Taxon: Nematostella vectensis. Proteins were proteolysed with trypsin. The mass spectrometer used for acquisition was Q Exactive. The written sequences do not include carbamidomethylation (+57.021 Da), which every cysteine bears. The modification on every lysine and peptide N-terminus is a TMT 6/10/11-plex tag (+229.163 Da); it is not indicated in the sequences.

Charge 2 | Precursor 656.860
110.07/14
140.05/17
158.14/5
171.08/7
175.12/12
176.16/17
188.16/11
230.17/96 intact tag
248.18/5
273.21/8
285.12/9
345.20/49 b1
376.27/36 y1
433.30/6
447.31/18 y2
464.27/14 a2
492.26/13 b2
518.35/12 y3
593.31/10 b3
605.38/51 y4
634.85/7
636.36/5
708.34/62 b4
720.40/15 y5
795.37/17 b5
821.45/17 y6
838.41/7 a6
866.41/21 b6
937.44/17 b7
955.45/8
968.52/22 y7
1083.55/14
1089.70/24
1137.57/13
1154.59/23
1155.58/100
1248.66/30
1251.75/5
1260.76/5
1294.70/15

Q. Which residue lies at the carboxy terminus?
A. K (lysine).

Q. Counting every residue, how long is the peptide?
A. It contains 8 residues.

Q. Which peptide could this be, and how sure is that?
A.
* DFTDSAAK	very high, 99%

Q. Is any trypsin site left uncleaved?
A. No missed cleavages.

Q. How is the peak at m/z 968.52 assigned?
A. It is y7 at m/z 968.52: the last 7 residues (FTDSAAK), charge 1+.

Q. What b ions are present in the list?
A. b1, b2, b3, b4, b5, b6 and b7.

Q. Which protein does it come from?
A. Uncharacterized protein (NEMVEDRAFT_v1g247373, A7STU3), residues 739 to 746.